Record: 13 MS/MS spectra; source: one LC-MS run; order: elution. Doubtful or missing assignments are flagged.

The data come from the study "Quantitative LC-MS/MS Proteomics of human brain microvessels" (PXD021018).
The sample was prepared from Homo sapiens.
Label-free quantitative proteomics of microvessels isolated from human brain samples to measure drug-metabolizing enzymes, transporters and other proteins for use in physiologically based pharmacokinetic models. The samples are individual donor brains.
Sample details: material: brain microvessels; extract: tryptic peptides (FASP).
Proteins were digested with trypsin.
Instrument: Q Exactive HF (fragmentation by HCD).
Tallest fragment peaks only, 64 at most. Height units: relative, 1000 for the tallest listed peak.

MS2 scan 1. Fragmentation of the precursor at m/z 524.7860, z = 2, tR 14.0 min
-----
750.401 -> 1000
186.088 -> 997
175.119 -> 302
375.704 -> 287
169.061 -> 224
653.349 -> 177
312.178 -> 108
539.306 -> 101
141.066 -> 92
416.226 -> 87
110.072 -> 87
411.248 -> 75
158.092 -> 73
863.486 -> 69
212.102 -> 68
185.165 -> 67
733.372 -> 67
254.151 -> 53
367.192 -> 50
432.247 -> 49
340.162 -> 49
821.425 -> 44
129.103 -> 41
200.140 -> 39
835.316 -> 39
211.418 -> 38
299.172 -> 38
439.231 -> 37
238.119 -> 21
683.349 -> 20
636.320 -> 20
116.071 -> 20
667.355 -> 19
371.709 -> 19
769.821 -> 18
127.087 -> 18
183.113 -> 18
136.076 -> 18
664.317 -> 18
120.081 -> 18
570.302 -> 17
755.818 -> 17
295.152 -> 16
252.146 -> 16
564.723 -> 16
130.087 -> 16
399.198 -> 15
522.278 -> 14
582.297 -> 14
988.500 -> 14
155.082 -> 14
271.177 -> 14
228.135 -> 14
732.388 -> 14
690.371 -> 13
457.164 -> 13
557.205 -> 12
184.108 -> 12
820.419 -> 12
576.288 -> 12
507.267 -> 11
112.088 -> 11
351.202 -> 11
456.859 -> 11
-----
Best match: ANLPNQVHR
Estimated probability: 99%
Monoisotopic mass: 1047.5574 Da
Precursor neutral mass: 1047.557 Da
Termini: one end was not made by the enzyme
Assignments:
y6: 750.401
b2: 186.088
y1: 175.119
y6(2+): 375.704
b2-NH3: 169.061
y5: 653.349
y2: 312.178
y4: 539.306
H immonium: 110.072
y3: 411.248
a2: 158.092
y7: 863.486
internal PN: 212.102
y6-NH3: 733.372
y6-NH3(2+): 367.192
y7(2+): 432.247
internal PNQ: 340.162
internal NL-CO: 200.140
b3: 299.172
internal NLPN: 439.231
y5-NH3: 636.320
y2-NH3: 295.152
y4-NH3: 522.278
a3: 271.177
internal NL: 228.135
internal PN-CO: 184.108
internal PNQVH: 576.288
R-NH3 immonium: 112.088

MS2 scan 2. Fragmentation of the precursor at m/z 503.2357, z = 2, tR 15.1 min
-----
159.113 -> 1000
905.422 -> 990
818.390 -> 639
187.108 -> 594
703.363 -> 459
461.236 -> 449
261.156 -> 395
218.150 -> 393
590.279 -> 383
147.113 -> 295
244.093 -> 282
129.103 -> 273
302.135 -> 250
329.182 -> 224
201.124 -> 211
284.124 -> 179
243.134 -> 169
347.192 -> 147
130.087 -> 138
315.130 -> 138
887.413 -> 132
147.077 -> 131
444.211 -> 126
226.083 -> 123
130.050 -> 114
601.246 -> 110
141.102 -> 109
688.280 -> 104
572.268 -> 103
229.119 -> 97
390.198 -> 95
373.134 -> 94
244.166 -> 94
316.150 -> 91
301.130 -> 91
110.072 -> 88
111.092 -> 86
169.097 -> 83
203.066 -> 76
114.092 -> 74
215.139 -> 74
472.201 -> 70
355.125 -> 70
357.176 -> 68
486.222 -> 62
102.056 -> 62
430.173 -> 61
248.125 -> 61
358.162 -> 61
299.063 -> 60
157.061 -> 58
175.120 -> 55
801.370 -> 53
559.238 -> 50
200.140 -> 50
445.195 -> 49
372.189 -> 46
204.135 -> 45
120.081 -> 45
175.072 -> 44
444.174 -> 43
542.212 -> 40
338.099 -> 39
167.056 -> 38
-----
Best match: TLNDDWNK
Estimated probability: 75%
Alternatives: something unlisted (25%)
Precursor neutral mass: 1004.457 Da
Assignments:
y2: 261.156
y1: 147.113
y1-H2O: 129.103
b3: 329.182
y1-NH3: 130.087
b4: 444.211
b2: 215.139
b5: 559.238
b5-NH3: 542.212

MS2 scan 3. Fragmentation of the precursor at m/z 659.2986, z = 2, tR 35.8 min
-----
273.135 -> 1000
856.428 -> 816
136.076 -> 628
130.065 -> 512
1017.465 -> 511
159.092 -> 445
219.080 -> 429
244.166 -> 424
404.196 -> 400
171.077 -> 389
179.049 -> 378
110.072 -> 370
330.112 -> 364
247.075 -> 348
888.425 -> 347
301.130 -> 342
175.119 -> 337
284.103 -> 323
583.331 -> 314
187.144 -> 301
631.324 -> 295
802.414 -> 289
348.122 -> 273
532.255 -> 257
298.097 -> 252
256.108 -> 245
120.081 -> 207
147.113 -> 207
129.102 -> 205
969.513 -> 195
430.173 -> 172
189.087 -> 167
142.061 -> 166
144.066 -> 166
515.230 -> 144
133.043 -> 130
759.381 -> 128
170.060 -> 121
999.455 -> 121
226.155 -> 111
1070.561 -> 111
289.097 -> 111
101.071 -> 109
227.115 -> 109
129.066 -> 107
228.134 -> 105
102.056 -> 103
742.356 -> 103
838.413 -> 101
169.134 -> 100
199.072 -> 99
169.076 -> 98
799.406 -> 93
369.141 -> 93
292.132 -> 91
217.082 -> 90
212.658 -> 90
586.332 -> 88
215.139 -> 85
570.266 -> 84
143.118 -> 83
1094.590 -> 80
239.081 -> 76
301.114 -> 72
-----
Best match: NWEEQVQC[Carbamidomethyl]PK
Estimated probability: 99%
Monoisotopic mass: 1316.5819 Da
Precursor neutral mass: 1316.583 Da
Termini: one end was not made by the enzyme
Assignments:
a2: 273.135
y8: 1017.465
W immonium: 159.092
y2: 244.166
y3: 404.196
y7: 888.425
b2: 301.130
b2-NH3: 284.103
y5: 631.324
y4: 532.255
y1: 147.113
y1-H2O: 129.102
b3: 430.173
y4-NH3: 515.230
C(cam) immonium: 133.043
y6: 759.381
y8-H2O: 999.455
y2-H2O: 226.155
Q immonium: 101.071
E immonium: 102.056
y6-NH3: 742.356

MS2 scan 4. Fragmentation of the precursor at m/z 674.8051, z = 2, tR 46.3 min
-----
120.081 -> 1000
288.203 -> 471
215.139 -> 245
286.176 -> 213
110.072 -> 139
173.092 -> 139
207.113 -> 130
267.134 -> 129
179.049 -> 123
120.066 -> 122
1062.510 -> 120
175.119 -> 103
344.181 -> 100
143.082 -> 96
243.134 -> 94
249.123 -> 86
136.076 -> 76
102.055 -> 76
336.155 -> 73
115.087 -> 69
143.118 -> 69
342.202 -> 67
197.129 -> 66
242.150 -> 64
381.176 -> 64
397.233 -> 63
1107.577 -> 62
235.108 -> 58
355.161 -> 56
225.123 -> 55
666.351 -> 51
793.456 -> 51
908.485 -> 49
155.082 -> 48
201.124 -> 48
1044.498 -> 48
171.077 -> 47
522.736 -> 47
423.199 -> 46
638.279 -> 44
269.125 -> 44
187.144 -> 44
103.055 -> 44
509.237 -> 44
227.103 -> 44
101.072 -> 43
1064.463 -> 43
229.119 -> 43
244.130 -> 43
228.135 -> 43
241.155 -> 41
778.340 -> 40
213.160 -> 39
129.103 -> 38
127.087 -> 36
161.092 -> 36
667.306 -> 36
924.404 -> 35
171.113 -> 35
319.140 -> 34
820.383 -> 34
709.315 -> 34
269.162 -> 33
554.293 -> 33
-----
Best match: AASGPGPEQEASFT
Estimated probability: 90%
Monoisotopic mass: 1347.5943 Da
Precursor neutral mass: 1347.596 Da
Termini: one end was not made by the enzyme
Assignments:
F immonium: 120.081
y2: 267.134
y1: 120.066
b2: 143.082
y2-H2O: 249.123
y1-H2O: 102.055
y3-H2O: 336.155
a2: 115.087
internal PGPE: 381.176
internal PEQ: 355.161
b6-H2O: 423.199
internal PGPEQE: 638.279
b4-H2O: 269.125
internal PGPEQ: 509.237
Q immonium: 101.072
b12-H2O: 1064.463
b9-NH3: 778.340
b8: 667.306
b10: 924.404

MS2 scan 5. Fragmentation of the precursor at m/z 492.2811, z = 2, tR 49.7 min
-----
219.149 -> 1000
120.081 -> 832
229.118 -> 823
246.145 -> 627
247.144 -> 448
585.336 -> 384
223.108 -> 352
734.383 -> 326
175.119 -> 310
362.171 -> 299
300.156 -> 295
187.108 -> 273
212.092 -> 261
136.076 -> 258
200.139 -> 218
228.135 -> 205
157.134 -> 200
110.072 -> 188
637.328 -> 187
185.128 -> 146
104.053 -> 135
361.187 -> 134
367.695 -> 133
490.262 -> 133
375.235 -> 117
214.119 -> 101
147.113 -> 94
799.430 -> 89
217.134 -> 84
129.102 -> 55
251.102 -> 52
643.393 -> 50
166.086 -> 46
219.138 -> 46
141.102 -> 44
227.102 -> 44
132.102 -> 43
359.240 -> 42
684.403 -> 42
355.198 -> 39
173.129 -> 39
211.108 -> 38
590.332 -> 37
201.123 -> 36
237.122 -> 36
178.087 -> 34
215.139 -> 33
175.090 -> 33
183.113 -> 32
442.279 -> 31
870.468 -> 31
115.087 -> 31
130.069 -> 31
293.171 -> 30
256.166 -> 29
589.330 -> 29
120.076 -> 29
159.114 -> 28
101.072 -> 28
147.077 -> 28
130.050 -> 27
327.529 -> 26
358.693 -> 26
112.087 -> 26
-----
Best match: LADVPELAR
Estimated probability: 99%
Monoisotopic mass: 982.5447 Da
Precursor neutral mass: 982.548 Da
Termini: one end was not made by the enzyme
Assignments:
y5: 585.336
y1: 175.119
b3: 300.156
a2: 157.134
b2: 185.128
y7: 799.430
y3: 359.240
y6: 684.403
y8: 870.468
y5(2+): 293.171
R-NH3 immonium: 112.087

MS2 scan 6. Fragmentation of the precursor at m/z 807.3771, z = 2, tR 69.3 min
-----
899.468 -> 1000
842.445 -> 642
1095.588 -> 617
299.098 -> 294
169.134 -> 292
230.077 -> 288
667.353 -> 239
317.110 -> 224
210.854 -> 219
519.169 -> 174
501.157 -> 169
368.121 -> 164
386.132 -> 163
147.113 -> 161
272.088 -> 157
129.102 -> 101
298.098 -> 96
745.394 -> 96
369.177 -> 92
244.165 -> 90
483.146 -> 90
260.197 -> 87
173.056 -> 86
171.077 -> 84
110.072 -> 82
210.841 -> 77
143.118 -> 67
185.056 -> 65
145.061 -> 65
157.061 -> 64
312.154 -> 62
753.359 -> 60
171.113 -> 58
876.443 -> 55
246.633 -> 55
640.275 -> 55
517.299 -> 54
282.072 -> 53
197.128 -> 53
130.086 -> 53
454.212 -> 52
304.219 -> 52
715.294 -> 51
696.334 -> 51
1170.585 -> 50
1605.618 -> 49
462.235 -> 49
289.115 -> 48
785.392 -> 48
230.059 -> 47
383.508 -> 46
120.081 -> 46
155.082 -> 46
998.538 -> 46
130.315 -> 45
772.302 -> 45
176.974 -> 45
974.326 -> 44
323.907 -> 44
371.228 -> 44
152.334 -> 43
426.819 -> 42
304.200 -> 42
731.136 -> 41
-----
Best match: DGGSSDPVGPPMQELK
Estimated probability: 99%
Monoisotopic mass: 1612.7403 Da
Precursor neutral mass: 1612.740 Da
Termini: one end was not made by the enzyme
Assignments:
y8: 899.468
y7: 842.445
y10: 1095.588
b4-H2O: 299.098
internal PV-CO: 169.134
b3: 230.077
b4: 317.110
b6: 519.169
b6-H2O: 501.157
b5-H2O: 386.132
y1: 147.113
y1-H2O: 129.102
y6: 745.394
internal DPVG: 369.177
y2: 260.197
b2: 173.056
a2: 145.061
internal DPV: 312.154
y4: 517.299
internal PV: 197.128
y1-NH3: 130.086
internal PPMQ: 454.212
b8: 715.294
a4: 289.115
internal GP: 155.082
y9: 998.538
y3-H2O: 371.228

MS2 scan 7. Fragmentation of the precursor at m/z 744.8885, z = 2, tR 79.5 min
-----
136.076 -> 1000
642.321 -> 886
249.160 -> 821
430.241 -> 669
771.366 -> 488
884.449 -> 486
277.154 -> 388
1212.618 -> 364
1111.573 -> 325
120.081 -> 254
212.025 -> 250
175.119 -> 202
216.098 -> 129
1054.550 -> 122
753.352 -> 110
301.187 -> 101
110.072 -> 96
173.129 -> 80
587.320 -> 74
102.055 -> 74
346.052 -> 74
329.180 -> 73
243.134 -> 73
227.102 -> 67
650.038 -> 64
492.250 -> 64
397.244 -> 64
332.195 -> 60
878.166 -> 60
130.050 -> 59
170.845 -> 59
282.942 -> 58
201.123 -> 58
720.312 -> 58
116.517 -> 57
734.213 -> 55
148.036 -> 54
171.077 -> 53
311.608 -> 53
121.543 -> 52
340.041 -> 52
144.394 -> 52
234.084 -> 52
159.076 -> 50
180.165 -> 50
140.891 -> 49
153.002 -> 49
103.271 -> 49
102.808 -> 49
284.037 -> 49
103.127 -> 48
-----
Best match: YLTGGLIEPDTPGR
Estimated probability: 99%
Monoisotopic mass: 1487.7620 Da
Precursor neutral mass: 1487.762 Da
Termini: one end was not made by the enzyme
Assignments:
Y immonium: 136.076
y6: 642.321
a2: 249.160
y4: 430.241
y7: 771.366
y8: 884.449
b2: 277.154
y12: 1212.618
y11: 1111.573
y1: 175.119
internal TGG: 216.098
y10: 1054.550
y7-H2O: 753.352
b6-H2O: 587.320
E immonium: 102.055
internal LTGG: 329.180
internal IE: 243.134
internal EP: 227.102
b5: 492.250
internal TG: 159.076

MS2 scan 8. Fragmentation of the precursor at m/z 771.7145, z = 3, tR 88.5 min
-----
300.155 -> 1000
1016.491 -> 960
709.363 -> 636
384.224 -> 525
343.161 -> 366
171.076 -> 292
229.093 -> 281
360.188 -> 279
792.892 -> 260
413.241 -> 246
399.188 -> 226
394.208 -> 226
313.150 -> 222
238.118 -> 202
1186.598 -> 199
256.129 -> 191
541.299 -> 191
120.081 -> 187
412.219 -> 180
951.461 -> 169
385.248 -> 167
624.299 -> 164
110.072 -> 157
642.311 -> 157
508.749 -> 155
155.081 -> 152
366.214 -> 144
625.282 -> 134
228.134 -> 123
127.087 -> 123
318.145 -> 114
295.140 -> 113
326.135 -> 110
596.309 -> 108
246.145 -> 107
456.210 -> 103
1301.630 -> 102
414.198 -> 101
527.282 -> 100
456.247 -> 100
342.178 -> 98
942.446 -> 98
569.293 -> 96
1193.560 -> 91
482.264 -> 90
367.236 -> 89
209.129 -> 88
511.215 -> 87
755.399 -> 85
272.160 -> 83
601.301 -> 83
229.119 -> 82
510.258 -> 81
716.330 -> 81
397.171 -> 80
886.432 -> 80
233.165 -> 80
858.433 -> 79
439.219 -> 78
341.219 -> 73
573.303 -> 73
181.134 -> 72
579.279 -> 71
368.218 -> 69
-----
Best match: GPTGVP[Oxidation]GFP[Oxidation]GLDGIP[Oxidation]GHP[Oxidation]GPP[Oxidation]GPR
Estimated probability: 35%
Alternatives: something unlisted (65%)
Precursor neutral mass: 2312.122 Da
Assignments:
y10: 1016.491
y7: 709.363
a5: 384.224
internal GLDG: 343.161
internal P[Oxidation]G: 171.076
y16(2+): 792.892
internal P[Oxidation]GLD: 399.188
b5-H2O: 394.208
b4: 313.150
b3-H2O: 238.118
y12: 1186.598
b3: 256.129
F immonium: 120.081
b5: 412.219
y19(2+): 951.461
H immonium: 110.072
y13-H2O(2+): 642.311
y10(2+): 508.749
b2: 155.081
a3: 228.134
a2: 127.087
internal P[Oxidation]GF: 318.145
b4-H2O: 295.140
y6: 596.309
internal P[Oxidation]GLDG: 456.210
y13: 1301.630
internal P[Oxidation]GLDGI: 569.293
internal P[Oxidation]GFP[Oxidation]GL: 601.301
internal LD: 229.119

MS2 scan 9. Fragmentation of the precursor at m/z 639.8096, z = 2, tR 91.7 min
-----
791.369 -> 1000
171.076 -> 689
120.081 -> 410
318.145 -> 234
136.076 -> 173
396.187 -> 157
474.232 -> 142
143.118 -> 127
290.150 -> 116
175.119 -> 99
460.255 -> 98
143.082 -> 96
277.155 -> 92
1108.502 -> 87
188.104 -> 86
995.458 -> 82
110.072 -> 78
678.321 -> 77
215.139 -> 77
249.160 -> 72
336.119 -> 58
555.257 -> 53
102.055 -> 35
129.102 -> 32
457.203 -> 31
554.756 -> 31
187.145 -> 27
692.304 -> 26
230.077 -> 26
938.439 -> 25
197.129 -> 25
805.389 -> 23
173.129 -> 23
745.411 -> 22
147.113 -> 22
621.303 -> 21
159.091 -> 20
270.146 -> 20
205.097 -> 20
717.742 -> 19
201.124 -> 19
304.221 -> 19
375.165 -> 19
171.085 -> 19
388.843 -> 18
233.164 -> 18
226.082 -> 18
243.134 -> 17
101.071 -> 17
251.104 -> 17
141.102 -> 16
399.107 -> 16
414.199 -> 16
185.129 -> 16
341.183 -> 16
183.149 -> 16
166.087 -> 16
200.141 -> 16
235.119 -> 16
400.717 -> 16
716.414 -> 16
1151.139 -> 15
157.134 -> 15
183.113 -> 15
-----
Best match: GLP[Oxidation]GFP[Oxidation]GFP[Oxidation]GER
Estimated probability: 75%
Alternatives: something unlisted (25%)
Precursor neutral mass: 1277.605 Da
Assignments:
y7: 791.369
internal P[Oxidation]G: 171.076
F immonium: 120.081
internal P[Oxidation]GF: 318.145
y7(2+): 396.187
y4: 474.232
a2: 143.118
y1: 175.119
internal P[Oxidation]G-CO: 143.082
y10: 1108.502
y9: 995.458
y6: 678.321
E immonium: 102.055
y4-NH3: 457.203
y10(2+): 554.756
y8: 938.439
b8: 805.389
y5: 621.303
internal GF: 205.097
internal GFP[Oxidation]G: 375.165
b4: 341.183

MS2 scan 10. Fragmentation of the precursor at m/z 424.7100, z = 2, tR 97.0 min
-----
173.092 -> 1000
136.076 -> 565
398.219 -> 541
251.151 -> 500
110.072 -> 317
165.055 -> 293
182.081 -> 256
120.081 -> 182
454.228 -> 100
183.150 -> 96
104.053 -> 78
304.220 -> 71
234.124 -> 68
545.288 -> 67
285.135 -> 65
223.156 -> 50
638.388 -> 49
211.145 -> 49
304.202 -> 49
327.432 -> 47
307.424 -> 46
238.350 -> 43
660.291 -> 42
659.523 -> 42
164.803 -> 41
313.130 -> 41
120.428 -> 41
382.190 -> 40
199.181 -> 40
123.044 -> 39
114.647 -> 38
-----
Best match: LHFFMPG
Estimated probability: 85%
Alternatives: something unlisted (15%)
Monoisotopic mass: 847.4051 Da
Precursor neutral mass: 847.405 Da
Termini: one end was not made by the enzyme
Assignments:
y2: 173.092
b3: 398.219
b2: 251.151
H immonium: 110.072
F immonium: 120.081
M immonium: 104.053
b4: 545.288
internal HF: 285.135
a2: 223.156

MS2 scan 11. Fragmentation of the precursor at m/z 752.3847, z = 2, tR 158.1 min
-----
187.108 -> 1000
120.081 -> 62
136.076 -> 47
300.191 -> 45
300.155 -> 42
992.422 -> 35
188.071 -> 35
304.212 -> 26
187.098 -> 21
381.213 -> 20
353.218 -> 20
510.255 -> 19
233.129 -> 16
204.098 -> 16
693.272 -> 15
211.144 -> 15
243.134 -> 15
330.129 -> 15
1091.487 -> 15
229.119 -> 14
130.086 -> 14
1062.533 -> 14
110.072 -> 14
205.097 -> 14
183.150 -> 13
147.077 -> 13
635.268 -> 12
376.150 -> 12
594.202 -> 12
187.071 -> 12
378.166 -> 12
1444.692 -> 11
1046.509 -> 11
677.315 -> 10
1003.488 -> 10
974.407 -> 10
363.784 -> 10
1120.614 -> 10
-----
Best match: EGLVEGEDYVLLPA
Estimated probability: 85%
Alternatives: something unlisted (15%)
Monoisotopic mass: 1502.7504 Da
Precursor neutral mass: 1502.755 Da
Termini: one end was not made by the enzyme
Assignments:
y2: 187.108
Y immonium: 136.076
y3: 300.191
b3: 300.155
b9: 992.422
b4-H2O: 381.213
b5-H2O: 510.255
internal LP: 211.144
b10: 1091.487
internal VE: 229.119
internal LP-CO: 183.150
b2: 187.071
internal DYV: 378.166
b9-H2O: 974.407

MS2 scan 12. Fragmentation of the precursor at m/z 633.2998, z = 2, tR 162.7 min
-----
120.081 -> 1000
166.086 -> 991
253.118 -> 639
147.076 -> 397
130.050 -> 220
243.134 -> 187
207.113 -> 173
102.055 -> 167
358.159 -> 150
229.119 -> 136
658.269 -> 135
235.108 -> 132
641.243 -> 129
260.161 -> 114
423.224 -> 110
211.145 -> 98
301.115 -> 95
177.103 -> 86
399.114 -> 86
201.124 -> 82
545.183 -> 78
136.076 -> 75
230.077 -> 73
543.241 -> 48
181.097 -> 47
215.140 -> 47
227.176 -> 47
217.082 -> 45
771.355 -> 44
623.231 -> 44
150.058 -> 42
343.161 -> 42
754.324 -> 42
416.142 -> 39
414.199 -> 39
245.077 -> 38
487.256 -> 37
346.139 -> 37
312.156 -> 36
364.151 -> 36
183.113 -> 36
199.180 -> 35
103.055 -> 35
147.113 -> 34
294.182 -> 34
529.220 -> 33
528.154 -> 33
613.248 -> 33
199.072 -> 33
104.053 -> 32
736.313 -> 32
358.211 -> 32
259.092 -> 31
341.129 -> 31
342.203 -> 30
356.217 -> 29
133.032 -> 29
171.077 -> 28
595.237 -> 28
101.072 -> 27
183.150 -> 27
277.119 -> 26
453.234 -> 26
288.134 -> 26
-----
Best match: IDNADELLESF
Estimated probability: 99%
Monoisotopic mass: 1264.5823 Da
Precursor neutral mass: 1264.585 Da
Termini: one end was not made by the enzyme
Assignments:
F immonium: 120.081
y1: 166.086
y2: 253.118
internal EL: 243.134
E immonium: 102.055
internal DEL: 358.159
b2: 229.119
b6: 658.269
y2-H2O: 235.108
b6-NH3: 641.243
internal DNA: 301.115
a2: 201.124
internal DN: 230.077
internal EL-CO: 215.140
internal LL: 227.176
internal ES: 217.082
b7: 771.355
b3: 343.161
b7-NH3: 754.324
internal DNAD: 416.142
b4: 414.199
internal DE: 245.077
y3-H2O: 364.151
internal LL-CO: 199.180
b5: 529.220
internal ES-H2O: 199.072
internal ELL: 356.217

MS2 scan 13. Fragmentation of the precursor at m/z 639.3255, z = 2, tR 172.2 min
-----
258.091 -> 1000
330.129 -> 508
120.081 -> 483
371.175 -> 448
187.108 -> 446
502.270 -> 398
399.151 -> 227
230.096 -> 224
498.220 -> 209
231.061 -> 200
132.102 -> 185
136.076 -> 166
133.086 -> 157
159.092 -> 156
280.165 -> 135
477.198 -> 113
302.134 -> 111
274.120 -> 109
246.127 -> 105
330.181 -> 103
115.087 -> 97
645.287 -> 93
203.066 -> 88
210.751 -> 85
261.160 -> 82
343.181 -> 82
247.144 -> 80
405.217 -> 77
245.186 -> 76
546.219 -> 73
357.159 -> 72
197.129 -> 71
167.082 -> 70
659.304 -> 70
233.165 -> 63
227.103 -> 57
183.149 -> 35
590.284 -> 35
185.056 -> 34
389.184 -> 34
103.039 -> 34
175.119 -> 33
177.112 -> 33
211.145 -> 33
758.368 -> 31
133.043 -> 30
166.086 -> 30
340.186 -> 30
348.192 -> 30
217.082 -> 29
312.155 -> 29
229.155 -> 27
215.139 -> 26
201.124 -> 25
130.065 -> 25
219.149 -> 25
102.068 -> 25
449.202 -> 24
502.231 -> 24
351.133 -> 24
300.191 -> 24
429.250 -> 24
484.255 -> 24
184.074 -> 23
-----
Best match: DDVFLSVPC[Carbamidomethyl]IL
Estimated probability: 99%
Monoisotopic mass: 1276.6373 Da
Precursor neutral mass: 1276.636 Da
Termini: one end was not made by the enzyme
Assignments:
b3: 330.129
F immonium: 120.081
internal PC[Carbamidomethyl]I: 371.175
y4: 502.270
b2: 231.061
y1: 132.102
b4: 477.198
a3: 302.134
internal FLS-H2O: 330.181
a2: 203.066
y3: 405.217
y2: 245.186
internal VPC[Carbamidomethyl]: 357.159
b6-H2O: 659.304
b5: 590.284
b7-H2O: 758.368
C(cam) immonium: 133.043
internal FLS: 348.192
a4: 449.202
internal LSV: 300.191
y4-H2O: 484.255